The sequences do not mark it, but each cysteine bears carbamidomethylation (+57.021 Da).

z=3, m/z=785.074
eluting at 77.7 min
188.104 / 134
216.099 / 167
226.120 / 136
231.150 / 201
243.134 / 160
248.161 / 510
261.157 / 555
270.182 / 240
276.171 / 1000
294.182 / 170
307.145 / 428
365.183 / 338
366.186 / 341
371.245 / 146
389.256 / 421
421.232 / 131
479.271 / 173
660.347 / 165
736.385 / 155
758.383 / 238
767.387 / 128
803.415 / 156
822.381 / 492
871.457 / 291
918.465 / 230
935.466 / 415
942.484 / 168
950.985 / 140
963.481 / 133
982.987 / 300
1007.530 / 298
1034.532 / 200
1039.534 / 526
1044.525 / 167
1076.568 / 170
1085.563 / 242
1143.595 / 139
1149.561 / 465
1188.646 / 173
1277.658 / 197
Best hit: FKIETETNLKDVLSNM[+15.9949]NVNK (0.99)
PTMs: oxidation on M16
Chemical formula: C101H169N27O35S
Intensity explained: 67%
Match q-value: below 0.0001
Order taken from the database: F1-K2, T5-E6, T7-N8, S14-V18, N19-K20
Peak labels: b2 at 276.171 | y2 at 261.157 | y18++ at 1039.534 | y7 at 822.381 | y10 at 1149.561 | b3 at 389.256 | y8 at 935.466 | b6-NH3++ at 366.186 | y17++ at 982.987 | y18-CH4SO++ at 1007.530 | y10-CH4SO at 1085.563 | y7-CH4SO at 758.383 | y16++ at 918.465 | y9 at 1034.532 | y11 at 1277.658 | b9 at 1076.568 | internal TN at 216.099 | b11++ at 660.347 | internal IE at 243.134 | y14++ at 803.415 | b3-H2O at 371.245 | y17-CH4SO++ at 950.985 | internal TN-CO at 188.104 | b8 at 963.481

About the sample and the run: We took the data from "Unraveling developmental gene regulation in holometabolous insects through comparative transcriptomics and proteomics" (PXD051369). The sample derives from Bombyx mori. Digestion protease: trypsin. Run on Orbitrap Exploris 480, fragmented with HCD.